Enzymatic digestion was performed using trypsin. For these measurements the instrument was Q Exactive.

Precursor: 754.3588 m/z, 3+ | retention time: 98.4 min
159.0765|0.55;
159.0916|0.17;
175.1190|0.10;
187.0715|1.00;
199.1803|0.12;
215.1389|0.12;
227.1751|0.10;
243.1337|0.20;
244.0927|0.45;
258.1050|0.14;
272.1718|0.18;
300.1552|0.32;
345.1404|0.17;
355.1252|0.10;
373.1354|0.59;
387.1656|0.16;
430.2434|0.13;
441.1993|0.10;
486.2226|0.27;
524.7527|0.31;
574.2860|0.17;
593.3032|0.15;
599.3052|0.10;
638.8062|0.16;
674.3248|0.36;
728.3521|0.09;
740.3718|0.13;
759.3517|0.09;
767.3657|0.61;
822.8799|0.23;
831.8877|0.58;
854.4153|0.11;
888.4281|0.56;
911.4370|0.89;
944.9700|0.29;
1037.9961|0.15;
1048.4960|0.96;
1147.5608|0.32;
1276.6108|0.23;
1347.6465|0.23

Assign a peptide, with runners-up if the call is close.
DAGELLEWAEVHGNFYGTPR - 99%

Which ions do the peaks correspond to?
159.0765: a_2; 159.0916: imm(W); 175.1190: y_1; 187.0715: b_2; 199.1803: internal-LL-CO; 215.1389: internal-EL-CO; 227.1751: internal-LL; 243.1337: internal-EL; 244.0927: b_3; 272.1718: y_2; 300.1552: internal-GEL; 345.1404: a_4; 355.1252: b_4-H2O; 373.1354: b_4; 387.1656: internal-EWA; 430.2434: y_4; 486.2226: b_5; 524.7527: y_9^2; 574.2860: y_10^2; 593.3032: y_5; 599.3052: b_6; 638.8062: y_11^2; 674.3248: y_12^2; 728.3521: b_7; 740.3718: y_6; 767.3657: y_13^2; 822.8799: y_14-H2O^2; 831.8877: y_14^2; 854.4153: y_7; 888.4281: y_15^2; 911.4370: y_8; 944.9700: y_16^2; 1037.9961: y_18^2; 1048.4960: y_9; 1147.5608: y_10; 1276.6108: y_11; 1347.6465: y_12

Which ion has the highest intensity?
For m/z 187.0715, the assignment is b_2: the first 2 residues (DA), charge 1+.

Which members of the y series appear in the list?
y1, y2, y4, y5, y6, y7, y8, y9, y10, y11, y12, y13, y14, y15, y16 and y18.

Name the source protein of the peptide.
Guanylate kinase (gmk, A0ABX6EJW6, Methylocystis rosea), residues 72 to 91.

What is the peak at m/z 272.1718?
m/z 272.1718 represents y_2, namely the last 2 residues (PR), charge 1+.